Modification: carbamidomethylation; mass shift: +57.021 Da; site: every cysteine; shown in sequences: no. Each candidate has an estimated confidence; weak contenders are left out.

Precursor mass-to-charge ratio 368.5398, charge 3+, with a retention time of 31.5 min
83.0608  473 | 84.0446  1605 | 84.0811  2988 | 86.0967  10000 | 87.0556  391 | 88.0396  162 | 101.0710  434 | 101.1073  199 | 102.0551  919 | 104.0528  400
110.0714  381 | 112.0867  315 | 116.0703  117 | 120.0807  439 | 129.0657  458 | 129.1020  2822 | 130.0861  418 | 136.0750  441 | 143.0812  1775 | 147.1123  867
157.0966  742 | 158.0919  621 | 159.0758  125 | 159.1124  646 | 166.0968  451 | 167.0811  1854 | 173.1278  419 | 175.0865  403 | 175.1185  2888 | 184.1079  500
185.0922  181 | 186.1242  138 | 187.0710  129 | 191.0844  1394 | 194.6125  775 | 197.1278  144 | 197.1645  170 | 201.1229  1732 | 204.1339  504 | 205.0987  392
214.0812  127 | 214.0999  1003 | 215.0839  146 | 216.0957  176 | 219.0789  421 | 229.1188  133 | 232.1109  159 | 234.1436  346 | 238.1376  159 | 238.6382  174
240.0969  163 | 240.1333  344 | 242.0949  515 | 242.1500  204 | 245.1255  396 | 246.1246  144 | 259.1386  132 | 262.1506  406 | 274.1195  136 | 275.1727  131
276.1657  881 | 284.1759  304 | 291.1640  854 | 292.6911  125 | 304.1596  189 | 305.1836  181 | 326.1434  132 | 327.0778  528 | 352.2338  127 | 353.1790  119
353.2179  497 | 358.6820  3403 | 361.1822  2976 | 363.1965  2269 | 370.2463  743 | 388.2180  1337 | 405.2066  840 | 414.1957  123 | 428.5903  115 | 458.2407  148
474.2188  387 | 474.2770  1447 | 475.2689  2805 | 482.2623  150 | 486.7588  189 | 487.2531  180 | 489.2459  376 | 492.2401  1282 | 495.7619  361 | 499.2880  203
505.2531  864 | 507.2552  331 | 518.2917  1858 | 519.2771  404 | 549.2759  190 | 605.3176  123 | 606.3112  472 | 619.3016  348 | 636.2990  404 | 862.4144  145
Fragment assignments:
175.12: y(1)
262.15: y(2)
363.20: y(3)
492.24: y(4)
605.32: y(5)
862.41: y(7)
495.76: y(8)^2+
499.29: b(4)
158.09: y(1)-NH3
245.13: y(2)-NH3
358.68: y(6)-NH3^2+
486.76: y(8)-H2O^2+
487.25: y(8)-NH3^2+
353.22: b(3)-H2O
482.26: b(4)-NH3
84.04: immonium E-H2O
84.08: immonium K-NH3
86.10: immonium L/I
101.07: immonium Q
101.11: immonium K
102.06: immonium E
112.09: immonium R-NH3
Best hit: LKEQLETSR
Assignment confidence: firm, 99%
PTMs: none | From protein: Afadin- and alpha-actinin-binding protein (Ssx2ip, Q8VC66) | Location: 141-149 | Species: Mus musculus | Order not shown by the fragments: E3-Q4

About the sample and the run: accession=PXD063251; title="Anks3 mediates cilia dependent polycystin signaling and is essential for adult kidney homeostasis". In terms of species, the sample is from Mus musculus. Recorded for this sample: strain: Pkd1 flox/flox; Pax8rtTA; TetOCre; material: primary kidney cell culture; extract: anti-Anks3 immunoprecipitate, 75 kDa gel band. Protein cleavage by trypsin. Mass spectrometer: Q Exactive Plus.